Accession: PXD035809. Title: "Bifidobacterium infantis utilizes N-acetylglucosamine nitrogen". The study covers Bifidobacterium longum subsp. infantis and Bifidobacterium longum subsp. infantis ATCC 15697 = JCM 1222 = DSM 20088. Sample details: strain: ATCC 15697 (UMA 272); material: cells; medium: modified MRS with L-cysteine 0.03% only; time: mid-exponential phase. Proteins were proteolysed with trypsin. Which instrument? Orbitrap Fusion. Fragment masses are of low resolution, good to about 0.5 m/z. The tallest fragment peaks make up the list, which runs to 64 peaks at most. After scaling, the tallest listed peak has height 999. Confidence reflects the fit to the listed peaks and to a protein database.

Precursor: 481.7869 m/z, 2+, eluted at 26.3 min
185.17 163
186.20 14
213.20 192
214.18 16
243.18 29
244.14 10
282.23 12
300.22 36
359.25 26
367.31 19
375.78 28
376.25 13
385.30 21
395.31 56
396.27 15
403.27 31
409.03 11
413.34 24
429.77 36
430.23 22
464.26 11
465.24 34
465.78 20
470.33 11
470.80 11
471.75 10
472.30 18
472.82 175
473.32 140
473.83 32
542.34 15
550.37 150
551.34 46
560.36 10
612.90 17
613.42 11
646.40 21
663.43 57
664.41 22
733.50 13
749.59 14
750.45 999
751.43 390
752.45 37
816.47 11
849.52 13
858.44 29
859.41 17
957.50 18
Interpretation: LVSIFQQK
Est. probability: 99%
Chemical formula: C45H75N11O12
Matched intensity: 78%
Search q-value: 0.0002
Protein match: NLPA lipoprotein (Blon_1721, B7GSW7)
Location: 261-268
Organism: Bifidobacterium longum
Neutral mass: 961.559 Da
Order not fixed by the main ion series: L1-V2
Peaks accounted for: y3 = 403.27 | y4 = 550.37 | y5 = 663.43 | y6 = 750.45 | y6(2+) = 375.78 | b2 = 213.20 | b3 = 300.22 | b4 = 413.34 | b5 = 560.36 | b7 = 816.47 | y5-NH3 = 646.40 | b4-H2O = 395.31 | a2 = 185.17 | p-H2O(2+) = 472.82 | b4-H2O iso1 = 396.27 | y4 iso1 = 551.34 | y5 iso1 = 664.41 | y6 iso1 = 751.43